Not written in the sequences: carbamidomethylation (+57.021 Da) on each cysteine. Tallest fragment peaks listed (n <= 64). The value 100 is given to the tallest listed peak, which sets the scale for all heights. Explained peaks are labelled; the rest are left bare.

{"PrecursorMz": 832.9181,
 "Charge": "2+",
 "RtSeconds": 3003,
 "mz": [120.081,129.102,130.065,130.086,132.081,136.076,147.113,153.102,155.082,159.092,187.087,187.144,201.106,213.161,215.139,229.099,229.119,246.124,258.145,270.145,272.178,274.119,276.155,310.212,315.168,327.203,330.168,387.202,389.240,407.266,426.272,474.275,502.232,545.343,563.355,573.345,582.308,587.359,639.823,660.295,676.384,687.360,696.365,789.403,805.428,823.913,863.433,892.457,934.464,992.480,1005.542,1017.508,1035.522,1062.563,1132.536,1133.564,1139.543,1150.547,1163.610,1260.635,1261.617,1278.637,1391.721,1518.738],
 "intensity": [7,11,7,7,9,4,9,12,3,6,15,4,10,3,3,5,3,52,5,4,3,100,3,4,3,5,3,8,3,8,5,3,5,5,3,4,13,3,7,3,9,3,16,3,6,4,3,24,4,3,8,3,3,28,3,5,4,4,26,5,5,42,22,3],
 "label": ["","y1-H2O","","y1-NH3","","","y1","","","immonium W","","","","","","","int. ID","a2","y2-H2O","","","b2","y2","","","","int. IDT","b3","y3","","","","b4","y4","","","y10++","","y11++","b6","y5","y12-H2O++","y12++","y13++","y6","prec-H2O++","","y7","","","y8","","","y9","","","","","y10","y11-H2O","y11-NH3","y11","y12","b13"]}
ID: SWIDTGLSEMRLEK
ID confidence: confident
Modified residues: none | Chemical formula: C72H117N19O24S | Theoretical neutral mass: 1663.8240 Da | Error: -1.4 ppm | Intensity explained: 74% | Bonds covered: 13 of 13 | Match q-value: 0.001 | Protein match: Alpha-crystallin B chain (CRYAB, P02510) | Protein positions: 59-72 | Precursor neutral mass: 1663.822 Da | Peptide ends: one end was not made by the enzyme

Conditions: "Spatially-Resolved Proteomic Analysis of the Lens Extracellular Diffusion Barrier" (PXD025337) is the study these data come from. The sample was obtained from Bos taurus. The study characterises proteins that may form the extracellular diffusion barrier in the bovine lens. Three regions of the lens cortex, defined by dye penetration, were isolated by laser capture microdissection. Soluble and insoluble protein fractions from each region were compared by quantitative proteomics. Sample details: material: lens cortex (laser capture microdissected). The digestion used trypsin. The spectra come from Q Exactive Plus, and fragmentation was by HCD.